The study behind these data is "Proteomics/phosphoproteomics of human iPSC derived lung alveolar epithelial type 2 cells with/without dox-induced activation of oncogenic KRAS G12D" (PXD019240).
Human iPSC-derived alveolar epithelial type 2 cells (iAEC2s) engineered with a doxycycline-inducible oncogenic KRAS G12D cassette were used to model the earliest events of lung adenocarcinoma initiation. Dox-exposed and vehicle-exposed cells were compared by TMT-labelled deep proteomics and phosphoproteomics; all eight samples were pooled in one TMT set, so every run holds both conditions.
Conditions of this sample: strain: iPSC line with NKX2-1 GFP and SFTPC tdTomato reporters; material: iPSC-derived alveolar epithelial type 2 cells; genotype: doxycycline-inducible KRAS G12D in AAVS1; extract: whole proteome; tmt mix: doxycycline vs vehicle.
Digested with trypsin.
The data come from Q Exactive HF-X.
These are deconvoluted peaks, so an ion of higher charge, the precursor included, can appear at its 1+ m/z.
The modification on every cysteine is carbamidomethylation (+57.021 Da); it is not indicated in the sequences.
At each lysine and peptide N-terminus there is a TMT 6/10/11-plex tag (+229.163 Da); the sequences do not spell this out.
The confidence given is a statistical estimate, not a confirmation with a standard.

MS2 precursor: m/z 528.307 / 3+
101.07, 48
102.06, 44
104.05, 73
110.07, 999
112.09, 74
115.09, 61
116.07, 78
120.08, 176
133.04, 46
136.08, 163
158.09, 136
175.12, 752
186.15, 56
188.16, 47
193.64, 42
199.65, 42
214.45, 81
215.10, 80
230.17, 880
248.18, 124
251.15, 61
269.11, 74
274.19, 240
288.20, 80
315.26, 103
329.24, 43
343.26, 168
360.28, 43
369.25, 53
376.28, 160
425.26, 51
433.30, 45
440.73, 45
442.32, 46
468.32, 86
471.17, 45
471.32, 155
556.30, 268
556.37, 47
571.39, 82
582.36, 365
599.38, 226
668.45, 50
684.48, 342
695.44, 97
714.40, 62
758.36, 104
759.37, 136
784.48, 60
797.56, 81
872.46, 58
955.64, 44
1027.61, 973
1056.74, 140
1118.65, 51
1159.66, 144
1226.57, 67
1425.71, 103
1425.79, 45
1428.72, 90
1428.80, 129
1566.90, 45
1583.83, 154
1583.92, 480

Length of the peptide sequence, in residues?
It contains 11 residues.

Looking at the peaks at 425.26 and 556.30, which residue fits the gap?
For a gap of 131.04, the match is methionine (M), with residue mass 131.04.

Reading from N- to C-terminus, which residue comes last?
R (arginine).

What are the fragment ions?
y1 +R (175.12) | y2 +L (288.20) | y3 +H (425.26) | y4 +M (556.30) | y6 +SD (758.36) | b1^2 +R (193.64) | b3 +VN (599.38) | b7 (1027.61) | y1-NH3 (158.09) | b2-NH3 (468.32) | b3-NH3 (582.36) | b4-NH3 (695.44) | a3 (571.39) | internal HL (251.15) | internal MH (269.11) | internal SDMH (471.17) | immonium M (104.05) | immonium H (110.07) | immonium R-NH3 (112.09) | cleaved tag (230.17)

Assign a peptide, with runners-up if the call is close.
RVNILSDMHLR
Confidence: secure
Could also be: none

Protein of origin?
RNA-binding protein FXR1 (FXR1, P51114), residues 180 to 190.